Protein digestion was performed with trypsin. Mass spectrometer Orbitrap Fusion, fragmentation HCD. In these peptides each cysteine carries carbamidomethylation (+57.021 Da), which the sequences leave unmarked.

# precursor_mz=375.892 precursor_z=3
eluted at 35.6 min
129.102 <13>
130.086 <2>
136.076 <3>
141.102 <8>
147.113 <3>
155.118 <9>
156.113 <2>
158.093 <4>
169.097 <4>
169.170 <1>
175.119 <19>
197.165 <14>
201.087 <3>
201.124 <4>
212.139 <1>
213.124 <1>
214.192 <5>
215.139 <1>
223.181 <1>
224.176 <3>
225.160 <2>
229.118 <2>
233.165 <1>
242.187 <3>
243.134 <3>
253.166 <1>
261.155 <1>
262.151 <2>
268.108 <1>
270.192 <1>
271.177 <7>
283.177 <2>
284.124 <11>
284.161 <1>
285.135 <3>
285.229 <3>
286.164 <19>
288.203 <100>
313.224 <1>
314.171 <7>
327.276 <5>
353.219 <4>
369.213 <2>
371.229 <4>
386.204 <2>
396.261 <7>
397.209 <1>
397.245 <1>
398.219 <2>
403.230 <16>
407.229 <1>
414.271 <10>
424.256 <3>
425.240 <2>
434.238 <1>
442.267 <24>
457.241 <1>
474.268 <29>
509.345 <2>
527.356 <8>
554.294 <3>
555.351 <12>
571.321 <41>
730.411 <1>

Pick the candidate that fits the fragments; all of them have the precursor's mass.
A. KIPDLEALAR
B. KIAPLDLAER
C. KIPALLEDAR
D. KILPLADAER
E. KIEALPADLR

The answer is E, KIEALPADLR. Matches (b and y ions) = 2 for A, 4 for B, 2 for C, 3 for D and 10 for E.

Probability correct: 99%
Explained peaks: internal PA-CO (141.102), y1-NH3 (158.093), internal PA (169.097), y1 (175.119), internal EA (201.087), internal DL-CO (201.124), b4-NH3²⁺ (213.124), a2 (214.192), internal IE-CO (215.139), b2-H2O (224.176), b2-NH3 (225.160), internal DL (229.118), b2 (242.187), internal IE (243.134), y2-H2O (270.192), y2-NH3 (271.177), internal PAD (284.124), y5²⁺ (286.164), y2 (288.203), internal IEA (314.171), b3-H2O (353.219), b3 (371.229), y3-NH3 (386.204), internal LPAD (397.209), y3 (403.230), a4 (414.271), b4-H2O (424.256), b4-NH3 (425.240), b4 (442.267), y4-NH3 (457.241), y4 (474.268), a5 (527.356), y5-NH3 (554.294), b5 (555.351), y5 (571.321)